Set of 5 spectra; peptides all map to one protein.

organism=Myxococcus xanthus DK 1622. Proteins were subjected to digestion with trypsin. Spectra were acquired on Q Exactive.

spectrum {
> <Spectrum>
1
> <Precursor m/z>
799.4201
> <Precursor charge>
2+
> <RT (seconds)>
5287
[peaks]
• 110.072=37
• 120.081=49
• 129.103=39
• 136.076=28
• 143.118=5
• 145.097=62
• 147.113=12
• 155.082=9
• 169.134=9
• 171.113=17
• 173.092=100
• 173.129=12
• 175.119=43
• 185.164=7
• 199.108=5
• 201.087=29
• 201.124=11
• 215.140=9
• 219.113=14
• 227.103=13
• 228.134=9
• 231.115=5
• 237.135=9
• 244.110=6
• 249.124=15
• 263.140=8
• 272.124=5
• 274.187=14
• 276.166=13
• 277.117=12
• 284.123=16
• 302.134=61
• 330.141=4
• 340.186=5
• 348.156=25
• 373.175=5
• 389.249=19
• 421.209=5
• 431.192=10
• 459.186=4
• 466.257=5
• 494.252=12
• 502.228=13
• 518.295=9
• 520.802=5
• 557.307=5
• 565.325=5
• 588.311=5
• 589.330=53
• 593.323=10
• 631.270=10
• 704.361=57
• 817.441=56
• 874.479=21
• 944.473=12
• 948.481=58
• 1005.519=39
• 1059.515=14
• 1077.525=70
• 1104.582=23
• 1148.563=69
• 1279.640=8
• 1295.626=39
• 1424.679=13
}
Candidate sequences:
- WGLHVMGLFGPEVR	near certain, 99%
Identified fragments: 110.072 (imm. H), 120.081 (imm. F), 175.119 (y1+), 244.110 (b2+), 274.187 (y2+), 284.123 (int. GPE), 431.192 (int. FGPE), 466.257 (a4+), 494.252 (b4+), 557.307 (y5+), 565.325 (a5+), 593.323 (b5+), 704.361 (y6+), 817.441 (y7+), 874.479 (y8+), 1005.519 (y9+), 1104.582 (y10+)
Likely also present: TAEFAEMLDAELTR (2+, m/z 798.88): 173.092 (b2+), 276.166 (y2+), 302.134 (b3+), 389.249 (y3+), 518.295 (y4+), 589.330 (y5+), 948.481 (y8+), 1077.525 (y9+), 1148.563 (y10+), 1295.626 (y11+), 1424.679 (y12+)

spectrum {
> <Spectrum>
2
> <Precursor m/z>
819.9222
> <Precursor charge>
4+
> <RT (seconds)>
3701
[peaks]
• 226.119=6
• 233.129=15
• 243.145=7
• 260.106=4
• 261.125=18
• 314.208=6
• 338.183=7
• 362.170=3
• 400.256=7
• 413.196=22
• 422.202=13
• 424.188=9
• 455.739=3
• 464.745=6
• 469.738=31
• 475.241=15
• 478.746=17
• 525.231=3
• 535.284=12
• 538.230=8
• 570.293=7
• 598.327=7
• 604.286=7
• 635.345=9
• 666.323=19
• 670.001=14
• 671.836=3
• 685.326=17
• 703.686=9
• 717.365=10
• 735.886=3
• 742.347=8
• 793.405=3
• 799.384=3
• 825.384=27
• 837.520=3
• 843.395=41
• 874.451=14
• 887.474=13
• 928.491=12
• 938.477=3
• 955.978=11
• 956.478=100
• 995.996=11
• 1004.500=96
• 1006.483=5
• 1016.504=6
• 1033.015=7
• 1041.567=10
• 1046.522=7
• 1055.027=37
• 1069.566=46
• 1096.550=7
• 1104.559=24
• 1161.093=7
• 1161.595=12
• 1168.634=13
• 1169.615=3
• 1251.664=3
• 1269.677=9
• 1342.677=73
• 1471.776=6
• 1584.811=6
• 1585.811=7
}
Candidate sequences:
- VRDAGADGTLIVTPYYNKPTQEGLLEHYR	near certain, 99%
Identified fragments: 233.129 (int. PY-CO), 243.145 (int. NK), 261.125 (int. PY), 314.208 (int. IVT), 338.183 (y2+), 362.170 (int. TPY), 413.196 (b9-H2O++), 422.202 (b9++), 424.188 (int. PYY), 469.738 (b10-H2O++), 475.241 (y3+), 478.746 (b10++), 525.231 (int. TPYY), 535.284 (b11++), 538.230 (int. PYYN), 570.293 (b6+), 604.286 (y4+), 635.345 (b13++), 666.323 (int. PYYNK), 670.001 (y16+++), 671.836 (y11++), 685.326 (b7+), 703.686 (y17+++), 717.365 (y5+), 735.886 (y12++), 742.347 (b8+), 825.384 (b9-H2O+), 843.395 (b9+), 874.451 (y14++), 887.474 (y7+), 928.491 (a10+), 938.477 (b10-H2O+), 955.978 (y15++), 956.478 (b10+), 995.996 (y16-NH3++), 1004.500 (y16++), 1016.504 (y8+), 1041.567 (a11+), 1046.522 (y17-NH3++), 1055.027 (y17++), 1069.566 (b11+), 1104.559 (y18++), 1161.093 (y19++), 1161.595 (y19++ isotope), 1168.634 (b12+), 1251.664 (b13-H2O+), 1269.677 (b13+), 1342.677 (y11+), 1584.811 (y13+), 1585.811 (y13+ isotope)

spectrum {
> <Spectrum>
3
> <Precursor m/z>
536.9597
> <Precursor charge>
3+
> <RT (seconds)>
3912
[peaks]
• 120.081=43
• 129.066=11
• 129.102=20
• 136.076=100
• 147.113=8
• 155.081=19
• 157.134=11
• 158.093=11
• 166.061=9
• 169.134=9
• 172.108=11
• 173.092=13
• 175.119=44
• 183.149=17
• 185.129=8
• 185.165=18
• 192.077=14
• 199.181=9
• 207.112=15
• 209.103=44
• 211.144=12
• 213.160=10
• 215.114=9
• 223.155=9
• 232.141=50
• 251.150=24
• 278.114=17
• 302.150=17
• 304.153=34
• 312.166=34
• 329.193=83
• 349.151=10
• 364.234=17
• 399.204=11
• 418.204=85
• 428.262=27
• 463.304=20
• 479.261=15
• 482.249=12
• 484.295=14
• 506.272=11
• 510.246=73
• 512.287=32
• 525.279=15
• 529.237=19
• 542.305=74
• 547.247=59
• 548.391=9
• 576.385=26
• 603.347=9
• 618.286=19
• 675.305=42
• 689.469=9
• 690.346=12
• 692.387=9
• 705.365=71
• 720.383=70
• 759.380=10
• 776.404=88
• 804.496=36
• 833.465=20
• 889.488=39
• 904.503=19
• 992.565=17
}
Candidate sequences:
- AHPGFPIIAYNVPGR	near certain, 99%
Identified fragments: 120.081 (imm. F), 136.076 (imm. Y), 155.081 (int. PG), 157.134 (int. IA-CO), 158.093 (y1-NH3+), 175.119 (y1+), 183.149 (int. PI-CO), 185.129 (int. IA), 209.103 (b2+), 211.144 (int. PI), 215.114 (y2-NH3+), 232.141 (y2+), 278.114 (int. YN), 302.150 (int. PGF), 304.153 (b6++), 312.166 (y3-NH3+), 329.193 (y3+), 349.151 (int. AYN), 399.204 (int. PGFP), 428.262 (y4+), 482.249 (a5+), 510.246 (b5+), 512.287 (int. PGFPI), 525.279 (y5-NH3+), 542.305 (y5+), 692.387 (a7+), 705.365 (y6+), 720.383 (b7+), 759.380 (y7-NH3+), 776.404 (y7+), 833.465 (b8+), 889.488 (y8+), 904.503 (b9+)
Likely also present: VLIHLIDMGAEGEGR (3+, m/z 537.28): 213.160 (b2+), 418.204 (y4+), 463.304 (b4+), 547.247 (y5+), 576.385 (b5+), 618.286 (y6+), 675.305 (y7+), 689.469 (b6+), 804.496 (b7+), 992.565 (b9+)

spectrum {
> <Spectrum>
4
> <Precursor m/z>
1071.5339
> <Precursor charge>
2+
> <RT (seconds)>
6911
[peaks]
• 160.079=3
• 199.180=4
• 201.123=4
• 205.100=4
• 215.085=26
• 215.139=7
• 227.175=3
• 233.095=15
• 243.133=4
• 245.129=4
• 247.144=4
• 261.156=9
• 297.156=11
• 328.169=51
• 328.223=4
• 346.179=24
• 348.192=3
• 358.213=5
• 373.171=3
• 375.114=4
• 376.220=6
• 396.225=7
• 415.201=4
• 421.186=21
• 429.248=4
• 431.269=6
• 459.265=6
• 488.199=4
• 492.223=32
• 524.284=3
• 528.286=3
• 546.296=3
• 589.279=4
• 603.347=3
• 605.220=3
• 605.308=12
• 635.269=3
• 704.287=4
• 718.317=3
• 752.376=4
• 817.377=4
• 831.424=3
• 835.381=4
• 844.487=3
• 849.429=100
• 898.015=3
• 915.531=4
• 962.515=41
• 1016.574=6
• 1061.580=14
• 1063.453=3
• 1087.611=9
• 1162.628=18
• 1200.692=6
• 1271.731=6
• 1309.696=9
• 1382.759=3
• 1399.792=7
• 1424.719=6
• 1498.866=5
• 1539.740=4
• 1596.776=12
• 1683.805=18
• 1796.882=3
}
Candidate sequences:
- MTLLSGDDFTVLPFIAC(+57.02)GGK	near certain, 99%
Identified fragments: 199.180 (int. LL-CO), 201.123 (int. LS), 205.100 (a2+), 215.085 (b2-H2O+), 215.139 (int. TL), 227.175 (int. LL), 233.095 (b2+), 245.129 (int. PF), 261.156 (y3+), 328.169 (b3-H2O+), 328.223 (int. TLL), 346.179 (b3+), 358.213 (int. LPF), 373.171 (int. LSGD), 375.114 (int. SGDD), 421.186 (y4+), 429.248 (int. PFIA), 431.269 (a4+), 459.265 (b4+), 492.223 (y5+), 528.286 (b5-H2O+), 546.296 (b5+), 589.279 (int. PFIAC(+57.02)), 605.308 (y6+), 752.376 (y7+), 849.429 (y8+), 962.515 (y9+), 1061.580 (y10+), 1162.628 (y11+), 1309.696 (y12+), 1424.719 (y13+), 1539.740 (y14+), 1596.776 (y15+), 1683.805 (y16+), 1796.882 (y17+)
Likely also present: VFTPAQVQALATALQQVTQK (2+, m/z 1071.60): 247.144 (b2+), 348.192 (b3+), 376.220 (y3+), 603.347 (y5+), 844.487 (y7+), 915.531 (y8+), 1016.574 (y9+), 1087.611 (y10+), 1200.692 (y11+), 1271.731 (y12+), 1399.792 (y13+), 1498.866 (y14+)

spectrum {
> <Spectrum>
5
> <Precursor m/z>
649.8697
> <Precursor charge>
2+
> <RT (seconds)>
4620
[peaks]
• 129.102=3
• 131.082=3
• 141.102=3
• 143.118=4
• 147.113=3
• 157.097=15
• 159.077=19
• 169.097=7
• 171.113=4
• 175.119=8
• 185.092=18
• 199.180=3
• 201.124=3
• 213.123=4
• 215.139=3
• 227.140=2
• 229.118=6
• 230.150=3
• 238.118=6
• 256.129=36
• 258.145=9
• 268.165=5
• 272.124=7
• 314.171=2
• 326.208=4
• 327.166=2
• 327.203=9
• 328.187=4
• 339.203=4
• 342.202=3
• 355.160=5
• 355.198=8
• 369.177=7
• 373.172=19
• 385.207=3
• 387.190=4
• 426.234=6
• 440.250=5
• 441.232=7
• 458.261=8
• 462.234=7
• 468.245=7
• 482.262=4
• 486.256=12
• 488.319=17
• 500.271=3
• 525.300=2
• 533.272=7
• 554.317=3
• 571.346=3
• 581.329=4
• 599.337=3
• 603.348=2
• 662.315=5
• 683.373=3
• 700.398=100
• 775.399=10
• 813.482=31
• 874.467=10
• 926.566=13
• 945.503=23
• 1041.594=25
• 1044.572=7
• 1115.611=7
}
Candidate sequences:
- TGVDLLPDTVLR	near certain, 99%
Identified fragments: 129.102 (int. GV-CO), 131.082 (a2+), 157.097 (int. GV), 159.077 (b2+), 175.119 (y1+), 201.124 (int. TV), 229.118 (int. DL), 230.150 (a3+), 258.145 (b3+), 272.124 (int. GVD), 328.187 (int. VDL), 342.202 (int. DLL), 355.160 (b4-H2O+), 373.172 (b4+), 385.207 (int. GVDL), 458.261 (a5+), 468.245 (b5-H2O+), 486.256 (b5+), 488.319 (y4+), 571.346 (a6+), 581.329 (b6-H2O+), 599.337 (b6+), 603.348 (y5+), 683.373 (y6-NH3+), 700.398 (y6+), 813.482 (y7+), 926.566 (y8+), 1041.594 (y9+)
Likely also present: SPAVAVLEAWEK (2+, m/z 650.35): 147.113 (y1+), 185.092 (b2+), 256.129 (b3+), 355.198 (b4+), 426.234 (b5+), 462.234 (y3+), 525.300 (b6+), 533.272 (y4+), 662.315 (y5+), 775.399 (y6+), 874.467 (y7+), 945.503 (y8+), 1044.572 (y9+), 1115.611 (y10+)

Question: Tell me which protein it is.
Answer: 4-hydroxy-tetrahydrodipicolinate synthase (dapA, Q1CZV8).

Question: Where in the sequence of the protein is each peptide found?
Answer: VRDAGADGTLIVTPYYNKPTQEGLLEHYR (93-121), AHPGFPIIAYNVPGR (126-140), TGVDLLPDTVLR (141-152), MTLLSGDDFTVLPFIACGGK (183-202), WGLHVMGLFGPEVR (256-269).

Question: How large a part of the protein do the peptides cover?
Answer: Of 295 residues, they cover 90 (31%).